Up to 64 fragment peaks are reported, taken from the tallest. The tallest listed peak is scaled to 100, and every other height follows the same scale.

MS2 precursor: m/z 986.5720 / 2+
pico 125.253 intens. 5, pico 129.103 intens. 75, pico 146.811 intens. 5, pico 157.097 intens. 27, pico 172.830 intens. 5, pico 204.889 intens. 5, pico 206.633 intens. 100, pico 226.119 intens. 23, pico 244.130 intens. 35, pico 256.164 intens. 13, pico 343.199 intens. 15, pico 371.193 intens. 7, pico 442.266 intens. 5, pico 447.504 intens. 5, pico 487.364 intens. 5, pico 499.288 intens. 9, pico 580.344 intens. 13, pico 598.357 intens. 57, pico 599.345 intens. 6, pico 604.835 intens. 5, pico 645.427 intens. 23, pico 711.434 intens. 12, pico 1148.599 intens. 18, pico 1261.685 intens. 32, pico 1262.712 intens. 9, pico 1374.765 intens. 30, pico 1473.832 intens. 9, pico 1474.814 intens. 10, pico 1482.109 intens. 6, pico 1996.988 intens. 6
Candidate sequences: {"GVVDKVIITETGDGTKLVK": "confident"}
Precursor error: +2.1 ppm
Cleavages seen: 9 of 18
Source protein: DNA-directed RNA polymerase subunit beta (PF1564, Q8U0M3)
Location: 843-861
Taxon: Pyrococcus furiosus
Measured neutral mass: 1971.129 Da
Assigned peaks: y4 487.364, y6 645.427, y11 1148.599, y12 1261.685, y13 1374.765, y14 1473.832, b2 157.097, b3 256.164, b4 371.193, b5 499.288, b6 598.357, b7 711.434, b6-H2O 580.344, a2 129.103, a4 343.199, internal DK 244.130, internal VVDK 442.266

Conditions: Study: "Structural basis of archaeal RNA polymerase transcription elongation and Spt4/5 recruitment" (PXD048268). Taxonomy: Pyrococcus furiosus. Sample details: material: His-tag affinity eluate from cell lysate; genotype: His-tagged rpoD (RNA polymerase subunit D); treatment: pulldown bait: His-tagged RNA polymerase; time: 12 hours growth; medium: half-strength SME with yeast extract, peptone, pyruvate; setting: 95 °C, anaerobic. Enzymatic digestion was performed using trypsin. The measurements were made on Q Exactive HF.